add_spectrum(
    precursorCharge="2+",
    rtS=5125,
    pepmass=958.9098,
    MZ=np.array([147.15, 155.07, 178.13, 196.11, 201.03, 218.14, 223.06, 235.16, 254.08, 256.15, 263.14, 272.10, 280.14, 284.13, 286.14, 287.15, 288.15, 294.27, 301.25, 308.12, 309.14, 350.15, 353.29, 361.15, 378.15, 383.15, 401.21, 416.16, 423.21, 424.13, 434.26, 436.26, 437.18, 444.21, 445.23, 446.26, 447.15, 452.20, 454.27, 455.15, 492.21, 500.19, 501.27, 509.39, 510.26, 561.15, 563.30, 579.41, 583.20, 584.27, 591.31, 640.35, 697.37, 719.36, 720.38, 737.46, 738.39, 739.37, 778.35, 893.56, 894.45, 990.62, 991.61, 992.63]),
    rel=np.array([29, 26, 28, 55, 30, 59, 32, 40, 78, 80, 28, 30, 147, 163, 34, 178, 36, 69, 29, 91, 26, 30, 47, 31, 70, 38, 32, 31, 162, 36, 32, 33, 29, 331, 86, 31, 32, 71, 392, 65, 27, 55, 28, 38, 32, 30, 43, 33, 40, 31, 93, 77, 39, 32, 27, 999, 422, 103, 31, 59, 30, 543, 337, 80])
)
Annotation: {"y1 +K": 147.15, "y2 +F": 294.27, "y3 +C[Carbamidomethyl]": 454.27, "y5 +PW": 737.46, "y7 +GV": 893.56, "y8 +P": 990.62, "b2 +GC[Carbamidomethyl]": 218.14, "b3 +C[Carbamidomethyl]": 378.15, "y3-H2O": 436.26, "y5-H2O": 719.36, "a3": 350.15, "y3 isotope": 455.15, "y5 isotope": 738.39, "y7 isotope": 894.45, "y8 isotope": 991.61}
Sequences that fit:
  GC[Carbamidomethyl]C[Carbamidomethyl]FDSSIPGVPWC[Carbamidomethyl]FK: secure
Modified residues: carbamidomethylation on C2, carbamidomethylation on C3 and carbamidomethylation on C14
Observed mass: 1915.805 Da

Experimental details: Protease used: trypsin. Frag. method: HCD. Fragment masses are of low resolution, good to about 0.5 m/z.